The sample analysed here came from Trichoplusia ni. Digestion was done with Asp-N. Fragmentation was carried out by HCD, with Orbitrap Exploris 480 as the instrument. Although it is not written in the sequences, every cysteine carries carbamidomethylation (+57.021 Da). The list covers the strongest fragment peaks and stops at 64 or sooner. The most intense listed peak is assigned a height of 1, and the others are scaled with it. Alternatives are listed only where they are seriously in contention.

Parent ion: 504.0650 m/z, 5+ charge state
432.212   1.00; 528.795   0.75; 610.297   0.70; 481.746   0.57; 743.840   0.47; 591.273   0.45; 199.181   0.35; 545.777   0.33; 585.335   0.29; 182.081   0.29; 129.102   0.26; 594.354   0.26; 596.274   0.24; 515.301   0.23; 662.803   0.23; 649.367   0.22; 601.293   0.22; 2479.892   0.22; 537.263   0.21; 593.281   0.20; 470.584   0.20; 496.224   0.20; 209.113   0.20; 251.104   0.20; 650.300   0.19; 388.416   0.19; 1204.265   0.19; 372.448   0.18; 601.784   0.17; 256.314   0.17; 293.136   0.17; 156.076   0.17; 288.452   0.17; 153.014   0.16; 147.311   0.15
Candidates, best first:
* DTEKKRNAILQEQVSVRCERG, 0.90
PTMs: only the fixed ones
Chemical formula: C102H178N36O36S
Theoretical neutral mass: 2515.2925 Da
Error: -1.5 ppm
Taxon: Trichoplusia ni
Measured neutral mass: 2515.289 Da
Interpreted peaks: y7^2 (432.21) | b9^2 (528.80) | y10^2 (610.30) | y8^2 (481.75) | y9^2 (545.78) | b10^2 (585.34) | b11^2 (649.37) | y10-H2O^2 (601.29) | y9-NH3^2 (537.26) | y10-NH3^2 (601.78)